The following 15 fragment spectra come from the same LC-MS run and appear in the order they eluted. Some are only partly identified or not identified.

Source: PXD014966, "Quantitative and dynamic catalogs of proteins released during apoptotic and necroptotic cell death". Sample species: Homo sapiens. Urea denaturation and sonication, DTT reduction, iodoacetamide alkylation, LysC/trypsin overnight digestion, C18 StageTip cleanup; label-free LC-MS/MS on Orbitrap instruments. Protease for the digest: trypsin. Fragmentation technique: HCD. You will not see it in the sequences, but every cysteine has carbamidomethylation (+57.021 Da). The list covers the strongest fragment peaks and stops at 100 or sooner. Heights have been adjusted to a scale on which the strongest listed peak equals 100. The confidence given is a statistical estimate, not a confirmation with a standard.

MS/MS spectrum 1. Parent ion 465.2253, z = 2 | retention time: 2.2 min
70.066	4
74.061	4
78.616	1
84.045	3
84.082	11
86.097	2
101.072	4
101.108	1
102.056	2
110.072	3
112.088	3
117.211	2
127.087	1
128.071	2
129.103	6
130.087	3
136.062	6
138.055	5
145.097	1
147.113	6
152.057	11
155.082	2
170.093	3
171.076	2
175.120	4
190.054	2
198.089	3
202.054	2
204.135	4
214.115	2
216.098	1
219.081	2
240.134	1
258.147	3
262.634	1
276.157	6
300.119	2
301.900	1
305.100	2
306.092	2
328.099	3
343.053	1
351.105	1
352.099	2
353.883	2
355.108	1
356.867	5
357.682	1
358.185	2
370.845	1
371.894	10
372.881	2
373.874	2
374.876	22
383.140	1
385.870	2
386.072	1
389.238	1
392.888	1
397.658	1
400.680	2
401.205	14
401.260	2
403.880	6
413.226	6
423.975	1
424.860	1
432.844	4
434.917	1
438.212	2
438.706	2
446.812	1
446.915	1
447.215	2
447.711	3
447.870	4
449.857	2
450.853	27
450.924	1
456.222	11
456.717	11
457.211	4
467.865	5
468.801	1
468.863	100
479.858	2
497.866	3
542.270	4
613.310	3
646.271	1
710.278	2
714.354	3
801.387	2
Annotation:
175.12 → y_1 +R
413.23 → y_3 +HT
542.27 → y_4 +E
613.31 → y_5 +A
714.35 → y_6 +T
357.68 → y_6 2+
801.39 → y_7 +S
216.10 → b_2 +QS
262.63 → y_4-H2O 2+
198.09 → b_2-H2O
300.12 → b_3-NH3
101.07 → a_1
456.22 → precursor-H2O 2+
456.72 → precursor-NH3 2+
74.06 → immonium T
84.05 → immonium E-H2O
102.06 → immonium E
110.07 → immonium H
112.09 → immonium R-NH3
Ranked matches:
1. QSTAEHTR (fairly confident)
Backbone bonds with an ion: 6 of 7
Order not fixed by the main ion series: H6-T7

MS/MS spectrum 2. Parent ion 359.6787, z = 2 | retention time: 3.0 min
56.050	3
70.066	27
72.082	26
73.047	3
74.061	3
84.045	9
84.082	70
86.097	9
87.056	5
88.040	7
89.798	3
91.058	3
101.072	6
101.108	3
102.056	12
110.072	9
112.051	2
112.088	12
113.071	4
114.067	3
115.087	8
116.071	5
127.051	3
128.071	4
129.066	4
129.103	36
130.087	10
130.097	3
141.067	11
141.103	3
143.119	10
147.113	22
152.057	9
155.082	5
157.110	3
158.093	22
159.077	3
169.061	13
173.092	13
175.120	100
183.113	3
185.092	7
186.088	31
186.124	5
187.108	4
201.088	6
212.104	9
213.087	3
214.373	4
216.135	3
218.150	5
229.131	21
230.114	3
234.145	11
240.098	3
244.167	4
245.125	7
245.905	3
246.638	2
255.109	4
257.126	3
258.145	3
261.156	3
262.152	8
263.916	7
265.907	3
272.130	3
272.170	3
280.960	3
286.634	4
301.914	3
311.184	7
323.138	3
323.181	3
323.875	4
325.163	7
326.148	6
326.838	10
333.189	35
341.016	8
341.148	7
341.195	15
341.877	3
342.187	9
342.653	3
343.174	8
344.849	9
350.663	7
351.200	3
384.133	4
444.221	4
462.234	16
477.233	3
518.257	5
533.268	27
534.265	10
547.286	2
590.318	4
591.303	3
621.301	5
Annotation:
175.12 → y_1 +R
262.15 → y_2 +S
333.19 → y_3 +A
462.23 → y_4 +E
533.27 → y_5 +A
186.09 → b_2 +AN
257.13 → b_3 +A
157.11 → y_1-H2O
245.13 → y_2-NH3
444.22 → y_4-H2O
169.06 → b_2-NH3
240.10 → b_3-NH3
158.09 → a_2
229.13 → a_3
84.05 → immonium E-H2O
87.06 → immonium N
102.06 → immonium E
112.09 → immonium R-NH3
Ranked matches:
1. ANAEASR (confident)
Backbone bonds with an ion: 5 of 6
Order not fixed by the main ion series: A1-N2

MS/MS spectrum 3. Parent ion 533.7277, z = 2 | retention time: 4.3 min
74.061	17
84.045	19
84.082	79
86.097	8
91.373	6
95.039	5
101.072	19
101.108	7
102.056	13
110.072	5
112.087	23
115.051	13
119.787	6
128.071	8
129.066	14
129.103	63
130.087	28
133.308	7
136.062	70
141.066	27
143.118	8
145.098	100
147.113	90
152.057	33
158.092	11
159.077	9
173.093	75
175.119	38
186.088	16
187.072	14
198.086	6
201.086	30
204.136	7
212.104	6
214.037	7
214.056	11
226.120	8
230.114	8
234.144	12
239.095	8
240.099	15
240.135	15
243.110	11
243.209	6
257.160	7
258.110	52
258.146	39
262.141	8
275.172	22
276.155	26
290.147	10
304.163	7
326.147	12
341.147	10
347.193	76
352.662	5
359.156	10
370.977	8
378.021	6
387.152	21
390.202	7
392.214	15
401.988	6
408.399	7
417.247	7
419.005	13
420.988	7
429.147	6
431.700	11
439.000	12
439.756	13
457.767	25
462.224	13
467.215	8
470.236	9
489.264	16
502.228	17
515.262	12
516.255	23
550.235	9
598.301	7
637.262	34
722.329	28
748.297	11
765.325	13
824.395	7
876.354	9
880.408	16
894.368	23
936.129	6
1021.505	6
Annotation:
147.11 → y_1 +K
275.17 → y_2 +Q
390.20 → y_3 +D
550.24 → y_4 +C
637.26 → y_5 +S
765.33 → y_6 +Q
894.37 → y_7 +E
173.09 → b_2 +TA
129.10 → y_1-H2O
130.09 → y_1-NH3
257.16 → y_2-H2O
258.15 → y_2-NH3
748.30 → y_6-NH3
876.35 → y_7-H2O
74.06 → a_1
145.10 → a_2
84.05 → immonium E-H2O
84.08 → immonium K-NH3
101.07 → immonium Q
101.11 → immonium K
102.06 → immonium E
Ranked matches:
1. TAEQSCDQK (confident)
Backbone bonds with an ion: 7 of 8
Order not fixed by the main ion series: T1-A2

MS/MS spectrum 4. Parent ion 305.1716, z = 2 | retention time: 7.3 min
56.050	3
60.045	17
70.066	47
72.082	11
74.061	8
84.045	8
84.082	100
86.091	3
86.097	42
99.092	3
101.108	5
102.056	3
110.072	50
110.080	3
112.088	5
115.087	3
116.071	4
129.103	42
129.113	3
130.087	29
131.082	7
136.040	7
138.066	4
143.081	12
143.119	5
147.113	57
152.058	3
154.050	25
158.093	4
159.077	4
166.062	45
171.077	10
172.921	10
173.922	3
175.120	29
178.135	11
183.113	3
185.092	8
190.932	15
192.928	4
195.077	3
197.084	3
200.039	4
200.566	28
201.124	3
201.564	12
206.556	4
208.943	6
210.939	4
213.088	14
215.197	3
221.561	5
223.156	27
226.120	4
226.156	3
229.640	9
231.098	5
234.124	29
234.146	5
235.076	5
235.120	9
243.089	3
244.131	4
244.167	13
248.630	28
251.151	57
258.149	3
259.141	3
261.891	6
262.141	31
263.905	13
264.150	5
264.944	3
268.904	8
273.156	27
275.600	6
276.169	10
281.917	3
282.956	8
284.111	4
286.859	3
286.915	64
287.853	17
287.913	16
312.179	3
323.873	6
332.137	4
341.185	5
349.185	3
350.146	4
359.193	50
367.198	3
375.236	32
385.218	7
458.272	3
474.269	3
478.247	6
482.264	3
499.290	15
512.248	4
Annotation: -
Ranked matches: unidentified

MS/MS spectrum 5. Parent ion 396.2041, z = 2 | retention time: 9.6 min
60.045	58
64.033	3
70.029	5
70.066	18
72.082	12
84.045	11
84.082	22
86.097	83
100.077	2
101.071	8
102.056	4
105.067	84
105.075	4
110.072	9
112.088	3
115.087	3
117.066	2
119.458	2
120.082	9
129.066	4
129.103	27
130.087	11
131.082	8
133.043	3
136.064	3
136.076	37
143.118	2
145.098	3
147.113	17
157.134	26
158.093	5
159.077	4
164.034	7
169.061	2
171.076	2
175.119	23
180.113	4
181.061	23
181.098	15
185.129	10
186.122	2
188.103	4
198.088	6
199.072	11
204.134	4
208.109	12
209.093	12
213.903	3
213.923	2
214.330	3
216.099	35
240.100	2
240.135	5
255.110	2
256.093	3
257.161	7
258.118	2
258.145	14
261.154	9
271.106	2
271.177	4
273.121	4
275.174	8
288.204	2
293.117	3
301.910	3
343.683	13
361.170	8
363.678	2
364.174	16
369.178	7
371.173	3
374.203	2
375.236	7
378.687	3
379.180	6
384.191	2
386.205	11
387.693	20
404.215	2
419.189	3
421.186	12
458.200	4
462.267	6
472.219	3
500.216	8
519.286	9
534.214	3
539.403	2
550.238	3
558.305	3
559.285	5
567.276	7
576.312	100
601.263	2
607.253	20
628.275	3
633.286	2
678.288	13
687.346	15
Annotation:
175.12 → y_1 +R
288.20 → y_2 +L
375.24 → y_3 +S
462.27 → y_4 +S
519.29 → y_5 +G
576.31 → y_6 +G
216.10 → b_2 +SQ
273.12 → b_3 +G
158.09 → y_1-NH3
271.18 → y_2-NH3
558.31 → y_6-H2O
559.29 → y_6-NH3
687.35 → y_7-NH3
343.68 → y_7-H2O 2+
198.09 → b_2-H2O
199.07 → b_2-NH3
255.11 → b_3-H2O
256.09 → b_3-NH3
60.05 → a_1
188.10 → a_2
387.69 → precursor-NH3 2+
84.05 → immonium Q-NH3
86.10 → immonium L/I
101.07 → immonium Q
112.09 → immonium R-NH3
Ranked matches:
1. SQGGSSLR (confident)
Backbone bonds with an ion: 6 of 7
Order not fixed by the main ion series: S1-Q2

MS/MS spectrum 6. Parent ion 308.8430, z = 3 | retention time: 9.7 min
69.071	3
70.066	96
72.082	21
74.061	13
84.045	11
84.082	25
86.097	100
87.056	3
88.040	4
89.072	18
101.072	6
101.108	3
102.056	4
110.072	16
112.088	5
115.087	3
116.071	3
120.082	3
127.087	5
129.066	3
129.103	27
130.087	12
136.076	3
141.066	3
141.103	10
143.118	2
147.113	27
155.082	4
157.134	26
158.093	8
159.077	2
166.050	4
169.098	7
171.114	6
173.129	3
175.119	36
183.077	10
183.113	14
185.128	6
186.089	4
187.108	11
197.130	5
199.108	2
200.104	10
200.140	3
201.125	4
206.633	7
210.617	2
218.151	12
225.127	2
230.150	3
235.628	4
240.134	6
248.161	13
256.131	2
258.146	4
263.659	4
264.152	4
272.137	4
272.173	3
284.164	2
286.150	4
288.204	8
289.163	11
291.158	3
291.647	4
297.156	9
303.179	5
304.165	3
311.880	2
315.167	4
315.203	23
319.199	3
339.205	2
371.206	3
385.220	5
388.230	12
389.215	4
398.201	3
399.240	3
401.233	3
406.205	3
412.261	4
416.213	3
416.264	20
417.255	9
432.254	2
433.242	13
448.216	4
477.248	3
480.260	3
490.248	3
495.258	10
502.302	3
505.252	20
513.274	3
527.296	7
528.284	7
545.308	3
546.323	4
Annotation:
147.11 → y_1 +K
74.06 → y_1 2+
218.15 → y_2 +A
315.20 → y_3 +P
412.26 → y_4 +P
206.63 → y_4 2+
258.15 → b_2 +EK
513.27 → b_5 +PTG
129.10 → y_1-H2O
130.09 → y_1-NH3
200.14 → y_2-H2O
201.13 → y_2-NH3
240.13 → b_2-H2O
169.10 → b_3-H2O 2+
495.26 → b_5-H2O
102.06 → a_1
230.15 → a_2
256.13 → internal-PTG
70.07 → immonium P
84.05 → immonium E-H2O
84.08 → immonium K-NH3
101.11 → immonium K
Ranked matches:
1. EKPTGPPAK (fairly confident)
Backbone bonds with an ion: 5 of 8
Order not fixed by the main ion series: E1-K2, P3-G5

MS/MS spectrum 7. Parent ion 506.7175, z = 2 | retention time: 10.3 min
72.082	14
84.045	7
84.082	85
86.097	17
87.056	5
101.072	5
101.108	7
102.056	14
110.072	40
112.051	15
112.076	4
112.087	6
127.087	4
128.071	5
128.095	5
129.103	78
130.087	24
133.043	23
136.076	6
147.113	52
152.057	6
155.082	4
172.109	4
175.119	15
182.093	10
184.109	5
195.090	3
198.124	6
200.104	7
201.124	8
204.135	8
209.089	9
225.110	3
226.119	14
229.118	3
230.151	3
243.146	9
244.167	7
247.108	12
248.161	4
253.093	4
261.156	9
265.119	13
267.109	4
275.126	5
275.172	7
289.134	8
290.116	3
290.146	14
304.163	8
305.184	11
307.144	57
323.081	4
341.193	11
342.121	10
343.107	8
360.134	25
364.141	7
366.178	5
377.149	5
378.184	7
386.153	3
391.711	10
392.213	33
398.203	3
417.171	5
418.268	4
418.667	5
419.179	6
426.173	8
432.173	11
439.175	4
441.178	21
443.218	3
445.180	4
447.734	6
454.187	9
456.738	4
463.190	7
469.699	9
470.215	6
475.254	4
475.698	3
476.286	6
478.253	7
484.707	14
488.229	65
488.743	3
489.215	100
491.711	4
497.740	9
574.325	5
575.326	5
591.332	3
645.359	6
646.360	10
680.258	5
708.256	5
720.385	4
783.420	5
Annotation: -
Ranked matches: no reliable match

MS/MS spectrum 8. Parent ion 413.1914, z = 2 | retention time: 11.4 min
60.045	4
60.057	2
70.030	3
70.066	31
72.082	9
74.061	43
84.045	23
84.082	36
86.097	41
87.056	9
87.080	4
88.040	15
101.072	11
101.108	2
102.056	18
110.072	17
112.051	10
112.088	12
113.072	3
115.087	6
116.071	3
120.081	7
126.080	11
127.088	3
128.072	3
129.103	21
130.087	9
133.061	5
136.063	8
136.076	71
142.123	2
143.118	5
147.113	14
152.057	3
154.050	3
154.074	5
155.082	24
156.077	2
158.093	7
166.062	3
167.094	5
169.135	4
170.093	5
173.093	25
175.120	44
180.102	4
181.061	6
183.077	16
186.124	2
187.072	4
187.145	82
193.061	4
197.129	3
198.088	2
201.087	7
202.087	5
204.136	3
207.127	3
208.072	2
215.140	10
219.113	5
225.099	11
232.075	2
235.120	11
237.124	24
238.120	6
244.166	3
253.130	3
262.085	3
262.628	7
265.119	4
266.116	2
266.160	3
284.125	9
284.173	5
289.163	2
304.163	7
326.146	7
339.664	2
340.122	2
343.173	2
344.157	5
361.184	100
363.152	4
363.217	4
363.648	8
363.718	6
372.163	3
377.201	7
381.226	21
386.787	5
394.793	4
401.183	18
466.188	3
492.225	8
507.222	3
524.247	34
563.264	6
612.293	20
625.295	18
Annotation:
175.12 → y_1 +R
304.16 → y_2 +E
361.18 → y_3 +G
524.25 → y_4 +Y
262.63 → y_4 2+
625.30 → y_5 +T
201.09 → b_2 +EA
158.09 → y_1-NH3
343.17 → y_3-H2O
344.16 → y_3-NH3
507.22 → y_4-NH3
339.66 → y_6-H2O 2+
183.08 → b_2-H2O
284.13 → b_3-H2O
102.06 → a_1
173.09 → a_2
74.06 → immonium T
84.05 → immonium E-H2O
112.09 → immonium R-NH3
136.08 → immonium Y
Ranked matches:
1. EATYGER (confident)
Backbone bonds with an ion: 5 of 6
Order not fixed by the main ion series: E1-A2

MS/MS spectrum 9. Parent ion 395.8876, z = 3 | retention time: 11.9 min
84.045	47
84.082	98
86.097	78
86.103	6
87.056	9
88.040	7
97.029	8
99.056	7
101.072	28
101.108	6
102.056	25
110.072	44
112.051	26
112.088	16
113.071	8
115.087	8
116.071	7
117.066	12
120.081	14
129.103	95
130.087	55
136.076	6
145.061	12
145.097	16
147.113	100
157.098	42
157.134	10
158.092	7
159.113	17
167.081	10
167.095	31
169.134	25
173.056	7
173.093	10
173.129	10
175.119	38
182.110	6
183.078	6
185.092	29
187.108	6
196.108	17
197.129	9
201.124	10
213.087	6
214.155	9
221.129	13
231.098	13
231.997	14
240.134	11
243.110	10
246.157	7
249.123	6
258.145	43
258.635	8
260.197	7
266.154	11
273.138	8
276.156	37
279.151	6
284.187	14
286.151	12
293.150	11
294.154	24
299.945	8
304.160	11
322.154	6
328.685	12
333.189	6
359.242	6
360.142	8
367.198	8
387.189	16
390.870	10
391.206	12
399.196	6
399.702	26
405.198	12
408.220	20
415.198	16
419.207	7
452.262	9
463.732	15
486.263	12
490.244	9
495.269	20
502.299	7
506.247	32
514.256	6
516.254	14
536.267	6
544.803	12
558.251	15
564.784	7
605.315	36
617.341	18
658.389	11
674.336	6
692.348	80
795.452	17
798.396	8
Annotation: -
Ranked matches: no confident match

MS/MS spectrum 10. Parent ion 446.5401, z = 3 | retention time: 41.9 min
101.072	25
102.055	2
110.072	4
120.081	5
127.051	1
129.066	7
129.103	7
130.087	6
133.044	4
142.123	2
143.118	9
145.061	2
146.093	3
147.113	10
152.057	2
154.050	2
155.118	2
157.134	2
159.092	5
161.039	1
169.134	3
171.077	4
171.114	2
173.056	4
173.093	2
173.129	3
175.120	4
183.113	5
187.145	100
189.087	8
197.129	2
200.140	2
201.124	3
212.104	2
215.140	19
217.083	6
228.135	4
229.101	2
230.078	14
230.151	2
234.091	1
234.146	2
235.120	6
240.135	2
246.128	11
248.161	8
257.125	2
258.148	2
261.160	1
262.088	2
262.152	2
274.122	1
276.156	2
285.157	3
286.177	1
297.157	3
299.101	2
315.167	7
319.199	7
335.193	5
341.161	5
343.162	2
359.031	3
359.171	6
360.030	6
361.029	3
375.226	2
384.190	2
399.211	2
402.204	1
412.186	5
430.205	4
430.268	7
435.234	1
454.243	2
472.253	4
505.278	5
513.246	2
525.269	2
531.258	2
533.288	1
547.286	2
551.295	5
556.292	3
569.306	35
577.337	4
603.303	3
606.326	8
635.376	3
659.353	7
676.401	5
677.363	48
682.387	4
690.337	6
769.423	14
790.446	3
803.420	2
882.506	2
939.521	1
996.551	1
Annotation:
175.12 → y_1 +R
262.15 → y_2 +S
399.21 → y_3 +H
603.30 → y_5 +GF
690.34 → y_6 +S
803.42 → y_7 +L
274.12 → b_2 +CI
133.04 → a_1
246.13 → a_2
110.07 → immonium H
120.08 → immonium F
Ranked matches:
1. CICTLSGFHSR (fairly confident)
Backbone bonds with an ion: 7 of 10
Order not fixed by the main ion series: C1-I2, C3-T4, G7-F8
Probably mixed in: GAVDGGLSIPHSTK (3+, m/z 446.90): b_2 129.07, y_1 147.11, b_3 228.14, y_2 248.16, y_3 335.19, b_4 343.16, y_4 472.25, y_5 569.31, y_6 682.39, y_7 769.42, y_8 882.51, y_10 996.55

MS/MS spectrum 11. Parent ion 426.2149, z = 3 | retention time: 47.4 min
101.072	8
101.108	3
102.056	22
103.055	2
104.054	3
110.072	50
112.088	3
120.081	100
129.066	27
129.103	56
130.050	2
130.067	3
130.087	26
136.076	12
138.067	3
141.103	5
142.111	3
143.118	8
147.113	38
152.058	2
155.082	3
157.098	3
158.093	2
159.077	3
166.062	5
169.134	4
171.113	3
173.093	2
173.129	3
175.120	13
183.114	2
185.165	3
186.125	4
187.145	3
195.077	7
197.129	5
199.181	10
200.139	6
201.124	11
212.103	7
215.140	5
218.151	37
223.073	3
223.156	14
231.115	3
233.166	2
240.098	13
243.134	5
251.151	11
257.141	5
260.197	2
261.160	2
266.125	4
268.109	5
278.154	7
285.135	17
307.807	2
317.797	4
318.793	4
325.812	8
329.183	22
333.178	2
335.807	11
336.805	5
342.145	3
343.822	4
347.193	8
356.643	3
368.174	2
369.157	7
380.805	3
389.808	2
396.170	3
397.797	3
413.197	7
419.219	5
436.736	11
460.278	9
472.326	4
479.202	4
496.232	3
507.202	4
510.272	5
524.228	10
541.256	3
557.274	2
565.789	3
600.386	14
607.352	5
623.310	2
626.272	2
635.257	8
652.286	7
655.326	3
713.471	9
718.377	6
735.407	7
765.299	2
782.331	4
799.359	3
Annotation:
147.11 → y_1 +K
218.15 → y_2 +A
347.19 → y_3 +E
460.28 → y_4 +L
607.35 → y_5 +F
735.41 → y_6 +Q
436.74 → y_7 2+ +H
510.27 → y_8 2+ +F
129.10 → y_1-H2O
130.09 → y_1-NH3
200.14 → y_2-H2O
201.12 → y_2-NH3
329.18 → y_3-H2O
718.38 → y_6-NH3
565.79 → y_9-NH3 2+
240.10 → b_2-H2O
524.23 → b_4-H2O
652.29 → b_5-H2O
799.36 → b_6-H2O
102.06 → a_1
215.14 → internal-LE-CO
233.17 → internal-FL-CO
243.13 → internal-LE
257.14 → internal-FH-CO
261.16 → internal-FL
266.13 → internal-HQ
285.14 → internal-FH
413.20 → internal-QFH
541.26 → internal-QFHQ
101.07 → immonium Q
101.11 → immonium K
110.07 → immonium H
120.08 → immonium F
Ranked matches:
1. EQFHQFLEAK (confident)
Backbone bonds with an ion: 8 of 9
Order not fixed by the main ion series: E1-Q2

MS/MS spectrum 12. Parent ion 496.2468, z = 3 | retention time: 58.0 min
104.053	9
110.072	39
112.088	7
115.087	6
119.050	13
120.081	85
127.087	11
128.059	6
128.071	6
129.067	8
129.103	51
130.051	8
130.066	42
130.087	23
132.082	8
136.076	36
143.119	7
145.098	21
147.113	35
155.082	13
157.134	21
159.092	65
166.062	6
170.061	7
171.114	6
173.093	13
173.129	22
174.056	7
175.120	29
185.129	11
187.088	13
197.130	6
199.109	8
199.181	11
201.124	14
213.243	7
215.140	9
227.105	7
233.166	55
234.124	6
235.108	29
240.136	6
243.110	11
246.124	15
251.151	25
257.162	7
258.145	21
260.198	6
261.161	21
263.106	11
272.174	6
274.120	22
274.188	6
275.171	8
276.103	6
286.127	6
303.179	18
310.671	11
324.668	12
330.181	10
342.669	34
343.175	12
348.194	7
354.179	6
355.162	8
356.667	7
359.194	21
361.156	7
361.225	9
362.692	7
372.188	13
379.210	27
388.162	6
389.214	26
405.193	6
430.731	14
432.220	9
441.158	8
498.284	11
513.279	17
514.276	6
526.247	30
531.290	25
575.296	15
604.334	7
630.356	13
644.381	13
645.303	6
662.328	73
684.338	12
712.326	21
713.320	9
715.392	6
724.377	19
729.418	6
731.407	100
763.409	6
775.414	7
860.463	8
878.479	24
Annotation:
147.11 → y_1 +K
275.17 → y_2 +Q
389.21 → y_3 +N
575.30 → y_4 +W
662.33 → y_5 +S
775.41 → y_6 +L
251.15 → b_2 +LH
379.21 → b_3 +Q
526.25 → b_4 +M[Oxidation]
712.33 → b_5 +W
356.67 → b_5 2+
129.10 → y_1-H2O
130.09 → y_1-NH3
257.16 → y_2-H2O
258.15 → y_2-NH3
372.19 → y_3-NH3
645.30 → y_5-NH3
388.16 → internal-SWN
104.05 → immonium M
110.07 → immonium H
159.09 → immonium W
Ranked matches:
1. LHQM[Oxidation]WLSWNQK (confident)
Backbone bonds with an ion: 9 of 10
Order not fixed by the main ion series: L1-H2

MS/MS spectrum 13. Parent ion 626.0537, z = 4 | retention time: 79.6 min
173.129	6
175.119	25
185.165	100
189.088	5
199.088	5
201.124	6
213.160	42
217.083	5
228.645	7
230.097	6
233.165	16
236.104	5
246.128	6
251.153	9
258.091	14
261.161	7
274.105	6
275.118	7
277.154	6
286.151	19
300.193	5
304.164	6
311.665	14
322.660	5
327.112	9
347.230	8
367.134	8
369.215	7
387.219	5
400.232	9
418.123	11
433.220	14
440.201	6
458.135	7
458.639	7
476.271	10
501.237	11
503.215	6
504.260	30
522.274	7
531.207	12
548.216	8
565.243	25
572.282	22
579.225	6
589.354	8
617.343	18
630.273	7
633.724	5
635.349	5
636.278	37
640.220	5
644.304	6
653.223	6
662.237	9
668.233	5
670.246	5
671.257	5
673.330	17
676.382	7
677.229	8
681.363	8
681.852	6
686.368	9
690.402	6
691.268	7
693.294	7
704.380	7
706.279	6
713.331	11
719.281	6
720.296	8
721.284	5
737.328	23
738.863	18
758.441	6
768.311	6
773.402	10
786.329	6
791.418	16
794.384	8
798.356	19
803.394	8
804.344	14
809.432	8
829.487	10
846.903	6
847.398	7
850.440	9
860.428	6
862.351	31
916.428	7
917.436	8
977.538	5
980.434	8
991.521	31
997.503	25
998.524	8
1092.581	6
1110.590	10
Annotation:
347.23 → y_3 +SLK
476.27 → y_4 +E
589.35 → y_5 +L
690.40 → y_6 +T
850.44 → y_7 +C
997.50 → y_8 +F
1110.59 → y_9 +I
738.86 → y_13 2+
803.39 → y_14 2+ +E
846.90 → y_15 2+ +S
522.27 → b_5
635.35 → b_6 +L
1092.58 → y_9-H2O
794.38 → y_14-H2O 2+
433.22 → b_4-H2O
504.26 → b_5-H2O
617.34 → b_6-H2O
704.38 → b_7-H2O
791.42 → b_8-H2O
847.40 → y_15 2+ isotope
Ranked matches:
1. EAIHALSSSEDGGHIFCTLESLK (confident)
Backbone bonds with an ion: 12 of 22
Order not fixed by the main ion series: E1-A5, D11-H14, S21-K23

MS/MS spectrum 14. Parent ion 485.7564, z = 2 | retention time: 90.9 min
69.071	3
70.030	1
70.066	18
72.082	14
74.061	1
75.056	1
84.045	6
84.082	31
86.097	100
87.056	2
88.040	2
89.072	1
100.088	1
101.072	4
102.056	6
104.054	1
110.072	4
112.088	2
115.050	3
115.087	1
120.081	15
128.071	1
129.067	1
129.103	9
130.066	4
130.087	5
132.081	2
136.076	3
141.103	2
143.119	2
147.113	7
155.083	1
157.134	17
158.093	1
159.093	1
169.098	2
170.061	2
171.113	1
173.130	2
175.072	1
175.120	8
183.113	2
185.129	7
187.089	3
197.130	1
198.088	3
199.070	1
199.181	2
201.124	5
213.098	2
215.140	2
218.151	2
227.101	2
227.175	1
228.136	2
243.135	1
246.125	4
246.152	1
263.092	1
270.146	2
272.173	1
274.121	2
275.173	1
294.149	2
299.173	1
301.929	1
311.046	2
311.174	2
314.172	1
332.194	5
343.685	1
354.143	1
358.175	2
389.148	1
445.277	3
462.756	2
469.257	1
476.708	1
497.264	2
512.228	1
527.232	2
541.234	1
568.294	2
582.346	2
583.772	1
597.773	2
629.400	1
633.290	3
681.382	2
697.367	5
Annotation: -
Ranked matches: no peptide assigned

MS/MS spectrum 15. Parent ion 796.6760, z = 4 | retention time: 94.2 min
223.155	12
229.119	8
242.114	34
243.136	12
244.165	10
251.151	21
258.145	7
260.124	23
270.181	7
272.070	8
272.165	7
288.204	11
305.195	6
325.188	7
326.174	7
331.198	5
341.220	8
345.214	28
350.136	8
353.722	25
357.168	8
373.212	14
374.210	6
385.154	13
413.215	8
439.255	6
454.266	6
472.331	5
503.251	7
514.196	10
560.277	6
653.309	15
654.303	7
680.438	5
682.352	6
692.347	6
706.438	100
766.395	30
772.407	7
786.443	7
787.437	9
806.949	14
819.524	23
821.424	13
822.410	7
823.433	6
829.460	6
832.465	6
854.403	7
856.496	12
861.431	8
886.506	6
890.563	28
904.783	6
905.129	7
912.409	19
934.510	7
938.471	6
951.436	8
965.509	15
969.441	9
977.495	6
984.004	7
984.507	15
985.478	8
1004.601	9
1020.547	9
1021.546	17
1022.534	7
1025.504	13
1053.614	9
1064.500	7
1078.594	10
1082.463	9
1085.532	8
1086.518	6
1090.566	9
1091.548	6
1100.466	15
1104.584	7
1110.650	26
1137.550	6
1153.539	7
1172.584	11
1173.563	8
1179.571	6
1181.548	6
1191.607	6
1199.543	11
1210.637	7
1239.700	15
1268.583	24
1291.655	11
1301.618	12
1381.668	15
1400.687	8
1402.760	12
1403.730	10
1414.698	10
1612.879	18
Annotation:
413.22 → y_3 +HEK
821.42 → y_7
984.51 → y_8 +Y
1085.53 → y_9 +T
1172.58 → y_10 +S
1301.62 → y_11 +E
1414.70 → y_12 +I
251.15 → b_2 +HL
653.31 → b_6
766.40 → b_7 +I
977.50 → b_9 +PN
1090.57 → b_10 +I
772.41 → b_14 2+
1210.64 → b_22 2+
258.15 → y_2-H2O
223.16 → a_2
Ranked matches:
1. HLMAAEIPNIKPDILIIESTYGTHIHEK (confident)
Backbone bonds with an ion: 14 of 27
Order not fixed by the main ion series: H1-L2, M3-E6, P8-N9, K11-I14, T23-I25, H26-K28
Probably mixed in: TTGIVMDSGDGVTHTVPIYEGYALPHAILR (4+, m/z 796.66): b_3 260.12, y_2 288.20, b_4 373.21, y_6 706.44, y_7 819.52, y_8 890.56, y_10 1110.65, y_14 1612.88